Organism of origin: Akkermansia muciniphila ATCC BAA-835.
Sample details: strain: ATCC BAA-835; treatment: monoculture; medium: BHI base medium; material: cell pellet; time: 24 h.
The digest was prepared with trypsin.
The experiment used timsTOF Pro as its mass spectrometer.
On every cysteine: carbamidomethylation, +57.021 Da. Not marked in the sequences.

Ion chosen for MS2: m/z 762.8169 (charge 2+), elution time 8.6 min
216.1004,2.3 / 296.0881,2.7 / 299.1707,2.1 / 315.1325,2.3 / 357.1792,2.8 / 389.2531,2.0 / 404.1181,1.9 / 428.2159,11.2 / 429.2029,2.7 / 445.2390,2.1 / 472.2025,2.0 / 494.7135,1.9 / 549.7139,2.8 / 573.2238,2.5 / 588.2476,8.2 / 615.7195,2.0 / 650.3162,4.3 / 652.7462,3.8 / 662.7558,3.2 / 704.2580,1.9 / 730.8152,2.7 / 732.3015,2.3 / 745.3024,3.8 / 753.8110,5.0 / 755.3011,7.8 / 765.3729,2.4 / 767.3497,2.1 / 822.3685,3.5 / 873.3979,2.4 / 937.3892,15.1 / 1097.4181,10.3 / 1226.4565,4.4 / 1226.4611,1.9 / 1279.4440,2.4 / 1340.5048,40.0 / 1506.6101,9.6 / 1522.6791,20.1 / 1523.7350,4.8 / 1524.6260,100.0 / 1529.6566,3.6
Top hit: ALNECN(+0.98)GDM(+15.99)DAAVK
Est. probability: 99%
Not ruled out: none in contention
Mass error: -2.6 ppm; Matched intensity: 68%; Bond coverage: 7 of 13; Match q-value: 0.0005; Source protein: Elongation factor Ts (tsf, B2UPX5); Stretches of unproven order: A1-L2, G7-D8, M9-A12, V13-K14
Assigned peaks:
216.1004,2.3 ? / 296.0881,2.7 ? / 299.1707,2.1 b3 / 315.1325,2.3 ? / 357.1792,2.8 ? / 389.2531,2.0 ? / 404.1181,1.9 ? / 428.2159,11.2 b4 / 429.2029,2.7 ? / 445.2390,2.1 ? / 472.2025,2.0 ? / 494.7135,1.9 ? / 549.7139,2.8 ? / 573.2238,2.5 ? / 588.2476,8.2 b5 / 615.7195,2.0 ? / 650.3162,4.3 y6 / 652.7462,3.8 ? / 662.7558,3.2 ? / 704.2580,1.9 ? / 730.8152,2.7 precursor-CH4SO^2 / 732.3015,2.3 ? / 745.3024,3.8 ? / 753.8110,5.0 precursor-H2O^2 / 755.3011,7.8 ? / 765.3729,2.4 ? / 767.3497,2.1 ? / 822.3685,3.5 y8 / 873.3979,2.4 y9-CH4SO / 937.3892,15.1 y9 / 1097.4181,10.3 y10 / 1226.4565,4.4 ? / 1226.4611,1.9 y11 / 1279.4440,2.4 b12 / 1340.5048,40.0 y12 / 1506.6101,9.6 ? / 1522.6791,20.1 ? / 1523.7350,4.8 ? / 1524.6260,100.0 precursor / 1529.6566,3.6 ?